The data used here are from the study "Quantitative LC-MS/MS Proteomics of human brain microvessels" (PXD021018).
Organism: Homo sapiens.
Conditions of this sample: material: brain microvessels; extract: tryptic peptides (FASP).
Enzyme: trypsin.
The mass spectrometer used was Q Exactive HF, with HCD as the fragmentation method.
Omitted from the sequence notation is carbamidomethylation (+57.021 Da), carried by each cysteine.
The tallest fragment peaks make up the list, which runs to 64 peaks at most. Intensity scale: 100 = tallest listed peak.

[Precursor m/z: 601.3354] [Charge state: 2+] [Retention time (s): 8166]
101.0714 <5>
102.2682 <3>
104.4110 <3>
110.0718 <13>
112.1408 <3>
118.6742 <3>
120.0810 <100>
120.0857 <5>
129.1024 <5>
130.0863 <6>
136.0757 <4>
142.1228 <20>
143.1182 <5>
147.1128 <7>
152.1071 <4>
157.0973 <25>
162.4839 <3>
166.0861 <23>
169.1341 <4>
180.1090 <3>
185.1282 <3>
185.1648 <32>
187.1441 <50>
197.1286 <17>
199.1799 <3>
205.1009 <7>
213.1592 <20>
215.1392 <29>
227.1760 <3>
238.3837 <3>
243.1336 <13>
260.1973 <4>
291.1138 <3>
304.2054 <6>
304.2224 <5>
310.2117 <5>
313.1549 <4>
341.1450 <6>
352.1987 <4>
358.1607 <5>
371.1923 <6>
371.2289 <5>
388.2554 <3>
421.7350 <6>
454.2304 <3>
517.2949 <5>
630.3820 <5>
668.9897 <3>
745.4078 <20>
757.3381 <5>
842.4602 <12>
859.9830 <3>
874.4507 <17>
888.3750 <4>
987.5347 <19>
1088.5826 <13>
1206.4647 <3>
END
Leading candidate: ITLEDLEQLK
Confidence in the match: near certain, 99%
Alternative assignments: nothing close
PTMs: none
Chemical formula: C53H92N12O19
Calculated mass: 1200.6602 Da
Intensity explained: 38%
Cleavages seen: 9 of 9
Taxon: Homo sapiens
Neutral mass: 1200.656 Da
Termini: one end was not made by the enzyme
Residues the ladder does not order: none
Identified fragments: 101.07 is Imm-Q | 129.10 is y_1-H2O | 130.09 is y_1-NH3 | 147.11 is y_1 | 187.14 is a_2 | 197.13 is b_2-H2O | 215.14 is b_2 | 260.20 is y_2 | 310.21 is b_3-H2O | 358.16 is int. LED | 371.19 is int. LEQ | 371.23 is y_3-NH3 | 388.26 is y_3 | 517.29 is y_4 | 630.38 is y_5 | 745.41 is y_6 | 874.45 is y_7 | 987.53 is y_8 | 1088.58 is y_9